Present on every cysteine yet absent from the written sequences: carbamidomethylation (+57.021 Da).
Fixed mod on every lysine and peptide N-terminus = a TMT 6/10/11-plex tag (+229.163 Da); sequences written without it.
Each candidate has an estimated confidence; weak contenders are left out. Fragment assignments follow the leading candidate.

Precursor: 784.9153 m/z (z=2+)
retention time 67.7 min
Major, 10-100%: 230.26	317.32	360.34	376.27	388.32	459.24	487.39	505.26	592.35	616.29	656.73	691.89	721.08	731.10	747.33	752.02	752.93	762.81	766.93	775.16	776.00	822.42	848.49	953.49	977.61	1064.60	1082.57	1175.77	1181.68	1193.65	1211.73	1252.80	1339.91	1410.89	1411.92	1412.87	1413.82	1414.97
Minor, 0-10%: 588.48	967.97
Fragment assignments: 376.27 y1+ +K; 505.26 y2+ +E; 592.35 y3+ +S; 822.42 y5+ +TE; 953.49 y6+ +M; 1082.57 y7+ +E; 1181.68 y8+ +V; 1252.80 y9+ +A; 317.32 b1+ +S; 388.32 b2+ +A; 487.39 b3+ +V; 616.29 b4+ +E; 747.33 b5+ +M; 848.49 b6+ +T; 977.61 b7+ +E; 1064.60 b8+ +S; 1193.65 b9+ +E; 1175.77 b9-H2O+; 360.34 a2+; 459.24 a3+; 588.48 a4+; 776.00 parent-H2O++
Possible identities:
  SAVEMTESEK, 99%
PTMs: only the fixed ones
Elemental formula: C60[13C]8H115N13[15N]2O24S
Theoretical neutral mass: 1567.8169 Da
Matched intensity: 64%
Cleavages seen: 9 of 9
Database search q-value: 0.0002
From protein: Uncharacterized protein (PAPYR_5296, A0ABQ8UHS0)
Position in protein: 156-165
Neutral mass: 1567.816 Da

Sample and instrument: Sample: Paratrimastix pyriformis. Recorded for this sample: material: cells; tmt channels: differential centrifugation subcellular fractions (LOPIT). The protease here was trypsin. Measured on Orbitrap Fusion (CID). Fragment masses are of low resolution, good to about 0.5 m/z.